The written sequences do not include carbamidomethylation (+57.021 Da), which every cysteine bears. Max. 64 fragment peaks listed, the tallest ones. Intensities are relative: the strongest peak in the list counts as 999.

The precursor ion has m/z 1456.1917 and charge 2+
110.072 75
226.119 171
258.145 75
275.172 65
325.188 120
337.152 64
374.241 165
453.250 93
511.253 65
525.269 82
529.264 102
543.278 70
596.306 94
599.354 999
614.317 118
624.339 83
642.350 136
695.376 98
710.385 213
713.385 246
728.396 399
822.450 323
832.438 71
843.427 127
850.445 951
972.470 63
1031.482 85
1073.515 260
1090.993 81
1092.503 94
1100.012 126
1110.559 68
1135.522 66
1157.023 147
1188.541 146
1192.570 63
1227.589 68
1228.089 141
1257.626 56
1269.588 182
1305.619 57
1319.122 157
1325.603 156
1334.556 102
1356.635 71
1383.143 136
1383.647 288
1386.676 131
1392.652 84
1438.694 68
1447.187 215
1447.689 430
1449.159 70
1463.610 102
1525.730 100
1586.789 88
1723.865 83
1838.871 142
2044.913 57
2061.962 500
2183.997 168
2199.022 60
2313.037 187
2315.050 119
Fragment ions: y2 +QK = 275.172; y3 +V = 374.241; y5 +PQ = 599.354; y6 +E = 728.396; y7 +D = 843.427; y8 +E = 972.470; y9 +T = 1073.515; y10 +D = 1188.541; y11 +H = 1325.603; y12 +L = 1438.694; y13 +S = 1525.730; y17 = 2061.962; y17++ = 1031.482; y18 +H = 2199.022; y18++ = 1100.012; y19++ +A = 1135.522; y21++ +AL = 1227.589; b6 = 529.264; b7 +L = 642.350; b8 +A = 713.385; b9 +H = 850.445; b11 +PY = 1110.559; b12 +F = 1257.626; b13 +E = 1386.676; b15 +SL = 1586.789; b16 +H = 1723.865; b17 +D = 1838.871; b20 +TED = 2183.997; b20++ = 1092.503; b21 +E = 2313.037; b21++ = 1157.023; b23++ +PQ = 1269.588; b24++ +V = 1319.122; b25++ +Q = 1383.143; y2-NH3 = 258.145; y6-H2O = 710.385; y17-NH3 = 2044.913; y18-H2O++ = 1090.993; b6-H2O = 511.253; b7-H2O = 624.339; b8-H2O = 695.376; b9-H2O = 832.438; a9 = 822.450; precursor-H2O++ = 1447.187; precursor-NH3++ = 1447.689; internal PQ = 226.119; internal PQV = 325.188; internal PQVQ = 453.250; Imm-H = 110.072; y21++ 13C = 1228.089; b25++ 13C = 1383.647
Proposed peptides:
1. VTAGEALAHPYFESLHDTEDEPQVQK	secure, 99%
Formula: C128H191N33O45 | Calculated mass: 2910.3672 Da | Mass error: +0.6 ppm | Explained intensity: 89% | Cleavages seen: 19 of 25 | Neutral mass: 2910.369 Da

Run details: Sample origin: Homo sapiens. Proteolytic enzyme: trypsin. Fragmentation was done with HCD.